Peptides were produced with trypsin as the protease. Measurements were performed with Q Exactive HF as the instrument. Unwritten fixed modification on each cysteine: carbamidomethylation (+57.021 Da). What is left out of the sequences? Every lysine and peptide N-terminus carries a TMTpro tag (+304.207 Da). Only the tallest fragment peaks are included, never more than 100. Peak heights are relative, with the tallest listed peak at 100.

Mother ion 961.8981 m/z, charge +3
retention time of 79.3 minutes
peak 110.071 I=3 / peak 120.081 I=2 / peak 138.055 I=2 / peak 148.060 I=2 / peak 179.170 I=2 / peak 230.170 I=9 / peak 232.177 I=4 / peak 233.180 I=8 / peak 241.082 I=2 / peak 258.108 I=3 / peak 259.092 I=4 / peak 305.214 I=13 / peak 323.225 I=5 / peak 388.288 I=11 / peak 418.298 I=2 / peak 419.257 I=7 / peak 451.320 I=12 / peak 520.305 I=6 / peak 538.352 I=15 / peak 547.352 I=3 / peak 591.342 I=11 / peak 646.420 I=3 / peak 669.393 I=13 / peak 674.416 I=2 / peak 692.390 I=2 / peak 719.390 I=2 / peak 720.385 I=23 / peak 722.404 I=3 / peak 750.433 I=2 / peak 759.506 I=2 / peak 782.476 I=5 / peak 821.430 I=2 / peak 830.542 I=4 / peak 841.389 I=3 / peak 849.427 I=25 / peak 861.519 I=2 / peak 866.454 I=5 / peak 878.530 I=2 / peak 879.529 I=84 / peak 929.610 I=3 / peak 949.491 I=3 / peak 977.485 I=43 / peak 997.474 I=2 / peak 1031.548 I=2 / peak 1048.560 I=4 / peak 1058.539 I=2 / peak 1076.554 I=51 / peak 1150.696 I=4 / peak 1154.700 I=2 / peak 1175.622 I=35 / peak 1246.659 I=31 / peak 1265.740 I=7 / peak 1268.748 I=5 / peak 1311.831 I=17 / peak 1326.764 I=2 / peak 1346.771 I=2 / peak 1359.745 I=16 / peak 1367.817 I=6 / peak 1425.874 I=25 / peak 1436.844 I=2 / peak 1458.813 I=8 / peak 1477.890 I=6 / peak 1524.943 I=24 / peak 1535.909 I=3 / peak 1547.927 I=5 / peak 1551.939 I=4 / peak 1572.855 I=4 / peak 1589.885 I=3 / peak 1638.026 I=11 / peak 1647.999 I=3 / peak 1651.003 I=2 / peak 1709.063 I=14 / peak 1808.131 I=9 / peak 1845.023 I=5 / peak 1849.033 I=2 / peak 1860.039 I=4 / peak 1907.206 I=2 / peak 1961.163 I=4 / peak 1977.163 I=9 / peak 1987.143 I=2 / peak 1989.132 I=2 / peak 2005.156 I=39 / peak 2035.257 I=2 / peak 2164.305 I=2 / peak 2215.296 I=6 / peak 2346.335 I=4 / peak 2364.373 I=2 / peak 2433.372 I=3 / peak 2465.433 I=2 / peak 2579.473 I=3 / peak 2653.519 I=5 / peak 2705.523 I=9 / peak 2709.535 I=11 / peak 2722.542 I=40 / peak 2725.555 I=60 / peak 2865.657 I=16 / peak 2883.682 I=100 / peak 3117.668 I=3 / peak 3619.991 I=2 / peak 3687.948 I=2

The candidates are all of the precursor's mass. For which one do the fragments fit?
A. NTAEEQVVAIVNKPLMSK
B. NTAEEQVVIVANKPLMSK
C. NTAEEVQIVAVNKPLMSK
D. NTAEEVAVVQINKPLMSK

The answer is A. Compare the matched b and y ions: 32 for A, 28 for B, 26 for C and 22 for D.

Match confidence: very high
What each peak is:
2883.682	p
879.529	y(5)
1076.554	b(7)
977.485	b(6)
2005.156	b(13)
1175.622	b(8)
1246.659	b(9)
849.427	b(5)
1425.874	y(7)
1524.943	y(8)
720.385	b(4)
1311.831	y(6)
1359.745	b(10)
538.352	y(2)
1709.063	y(10)
669.393	y(3)
305.214	whole tag
451.320	y(1)
1638.026	y(9)
591.342	b(3)
1977.163	a(13)
1808.131	y(11)
1458.813	b(11)
419.257	b(1)
520.305	b(2)
2215.296	b(15)
782.476	y(4)
1048.560	a(7)
1572.855	b(12)
259.092	int(EE)
2346.335	b(16)
547.352	int(NK)
258.108	int(EQ)
646.420	int(VNK)
949.491	a(6)
2433.372	b(17)
2164.305	y(14)
1987.143	b(13)-H2O
759.506	int(IVNK)
241.082	int(EE-H2O)
1058.539	b(7)-H2O
821.430	a(5)
861.519	y(5)-H2O
1907.206	y(12)
2465.433	y(17)
2364.373	y(16)
2035.257	y(13)
692.390	a(4)